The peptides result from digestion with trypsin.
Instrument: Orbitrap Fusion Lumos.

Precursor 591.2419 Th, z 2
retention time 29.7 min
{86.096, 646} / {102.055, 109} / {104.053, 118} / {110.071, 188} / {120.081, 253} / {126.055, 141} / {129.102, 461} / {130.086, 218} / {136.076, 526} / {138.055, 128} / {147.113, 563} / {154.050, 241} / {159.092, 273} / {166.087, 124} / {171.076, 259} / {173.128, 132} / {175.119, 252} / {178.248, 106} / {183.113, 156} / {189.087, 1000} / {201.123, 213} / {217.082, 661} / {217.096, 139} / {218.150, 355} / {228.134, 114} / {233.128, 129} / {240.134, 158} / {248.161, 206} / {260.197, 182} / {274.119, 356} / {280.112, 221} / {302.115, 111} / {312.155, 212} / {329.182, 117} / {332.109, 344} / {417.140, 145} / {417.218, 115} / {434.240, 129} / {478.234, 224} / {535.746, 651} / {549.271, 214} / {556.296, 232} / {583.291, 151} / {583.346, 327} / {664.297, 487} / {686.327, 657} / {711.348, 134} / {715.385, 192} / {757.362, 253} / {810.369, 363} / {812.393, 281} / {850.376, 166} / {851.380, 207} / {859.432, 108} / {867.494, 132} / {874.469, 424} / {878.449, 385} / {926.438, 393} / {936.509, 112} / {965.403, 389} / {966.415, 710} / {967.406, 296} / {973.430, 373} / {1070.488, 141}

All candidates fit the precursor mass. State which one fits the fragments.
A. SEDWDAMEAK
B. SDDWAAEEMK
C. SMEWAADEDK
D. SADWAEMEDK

SEDWDAMEAK (A).

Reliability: near certain
Ions assigned: 102.06 Imm-E, 104.05 Imm-M, 129.10 y1-H2O+, 130.09 y1-NH3+, 147.11 y1+, 159.09 Imm-W, 189.09 a2+, 201.12 y2-NH3+, 217.08 b2+, 218.15 y2+, 329.18 y3-H2O+, 332.11 b3+, 417.14 internal DWD, 478.23 y4+, 549.27 y5+, 664.30 y6+, 850.38 y7+, 965.40 y8+